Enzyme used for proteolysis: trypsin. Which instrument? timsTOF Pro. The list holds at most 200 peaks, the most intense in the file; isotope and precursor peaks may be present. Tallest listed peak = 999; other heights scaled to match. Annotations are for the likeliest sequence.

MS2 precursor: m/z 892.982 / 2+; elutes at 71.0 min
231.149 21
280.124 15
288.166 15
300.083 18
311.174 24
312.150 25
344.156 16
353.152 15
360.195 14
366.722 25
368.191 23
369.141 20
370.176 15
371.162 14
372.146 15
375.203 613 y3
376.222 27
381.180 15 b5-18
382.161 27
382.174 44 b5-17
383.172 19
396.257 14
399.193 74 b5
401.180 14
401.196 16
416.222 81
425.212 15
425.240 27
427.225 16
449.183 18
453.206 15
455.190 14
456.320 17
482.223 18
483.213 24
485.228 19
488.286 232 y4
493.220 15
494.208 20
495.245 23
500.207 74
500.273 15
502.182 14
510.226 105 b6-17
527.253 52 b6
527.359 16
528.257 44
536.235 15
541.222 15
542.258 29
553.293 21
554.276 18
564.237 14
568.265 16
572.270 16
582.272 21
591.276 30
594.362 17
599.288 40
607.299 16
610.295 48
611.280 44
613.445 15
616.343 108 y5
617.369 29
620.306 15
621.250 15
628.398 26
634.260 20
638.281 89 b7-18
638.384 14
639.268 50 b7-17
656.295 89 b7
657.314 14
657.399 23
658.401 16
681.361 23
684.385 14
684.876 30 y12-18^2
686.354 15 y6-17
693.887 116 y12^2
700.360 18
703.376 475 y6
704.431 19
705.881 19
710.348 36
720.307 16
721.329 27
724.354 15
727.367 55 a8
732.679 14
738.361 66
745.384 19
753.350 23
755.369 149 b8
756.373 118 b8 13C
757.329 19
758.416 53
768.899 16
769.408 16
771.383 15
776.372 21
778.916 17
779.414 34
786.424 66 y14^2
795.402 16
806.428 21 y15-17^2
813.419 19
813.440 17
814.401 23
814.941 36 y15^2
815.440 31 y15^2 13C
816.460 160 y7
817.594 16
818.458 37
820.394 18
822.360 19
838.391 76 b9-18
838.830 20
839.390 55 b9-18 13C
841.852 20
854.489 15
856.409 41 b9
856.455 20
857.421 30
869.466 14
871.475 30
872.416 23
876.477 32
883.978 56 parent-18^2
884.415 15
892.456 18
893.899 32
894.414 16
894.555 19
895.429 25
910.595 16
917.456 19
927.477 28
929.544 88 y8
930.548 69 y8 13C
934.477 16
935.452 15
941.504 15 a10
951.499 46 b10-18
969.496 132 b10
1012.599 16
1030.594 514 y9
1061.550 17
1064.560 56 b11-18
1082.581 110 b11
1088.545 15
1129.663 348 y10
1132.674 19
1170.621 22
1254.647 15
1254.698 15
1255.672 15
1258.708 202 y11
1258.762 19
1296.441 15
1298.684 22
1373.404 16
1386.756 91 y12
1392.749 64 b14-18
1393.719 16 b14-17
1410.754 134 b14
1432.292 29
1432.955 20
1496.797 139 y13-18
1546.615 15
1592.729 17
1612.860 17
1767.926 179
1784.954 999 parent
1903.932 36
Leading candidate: GVGGQQEVTLISQIPMK (confident)
Modified residues: none | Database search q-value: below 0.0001 | From protein: Complement C3-like (LOC116064053, A0A8D0AA77) | Location: 942-958 | Measured neutral mass: 1783.949 Da | Order taken from the database: G1-V2, G4-Q5, P15-K17